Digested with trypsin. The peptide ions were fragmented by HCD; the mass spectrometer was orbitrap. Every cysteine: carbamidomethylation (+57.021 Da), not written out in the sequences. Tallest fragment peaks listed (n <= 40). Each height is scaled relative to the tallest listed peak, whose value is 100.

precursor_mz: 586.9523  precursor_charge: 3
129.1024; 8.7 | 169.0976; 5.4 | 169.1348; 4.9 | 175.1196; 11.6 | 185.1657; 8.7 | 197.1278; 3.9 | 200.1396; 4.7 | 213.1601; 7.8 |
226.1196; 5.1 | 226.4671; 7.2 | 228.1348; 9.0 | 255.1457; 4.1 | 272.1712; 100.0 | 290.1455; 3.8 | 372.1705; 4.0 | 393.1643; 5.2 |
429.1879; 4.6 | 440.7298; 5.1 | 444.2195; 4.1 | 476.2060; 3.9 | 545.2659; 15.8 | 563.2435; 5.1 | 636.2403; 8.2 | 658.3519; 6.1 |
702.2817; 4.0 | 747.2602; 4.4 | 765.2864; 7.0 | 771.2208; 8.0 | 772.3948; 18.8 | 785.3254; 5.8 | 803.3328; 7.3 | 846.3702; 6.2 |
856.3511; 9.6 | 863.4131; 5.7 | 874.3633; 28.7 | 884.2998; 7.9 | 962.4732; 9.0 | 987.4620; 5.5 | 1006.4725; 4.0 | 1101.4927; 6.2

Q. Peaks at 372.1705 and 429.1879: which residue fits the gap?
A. The spacing of 57.0174 matches glycine (G), whose residue mass is 57.0215.

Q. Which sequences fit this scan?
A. {"AYHGGTDTAINLTGDPR": "99%"}

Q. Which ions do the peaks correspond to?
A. y1 at 175.1196, y2 at 272.1712, y4 at 444.2195, y5 at 545.2659, y6 at 658.3519, y7 at 772.3948, b3 at 372.1705, b4 at 429.1879, b7 at 702.2817, b8 at 803.3328, b9 at 874.3633, b10 at 987.4620, b11 at 1101.4927, y2-17 at 255.1457, b8-18 at 785.3254, b8-18^2 at 393.1643, b9-18 at 856.3511, a9 at 846.3702, int. IN-28 at 200.1396, int. IN at 228.1348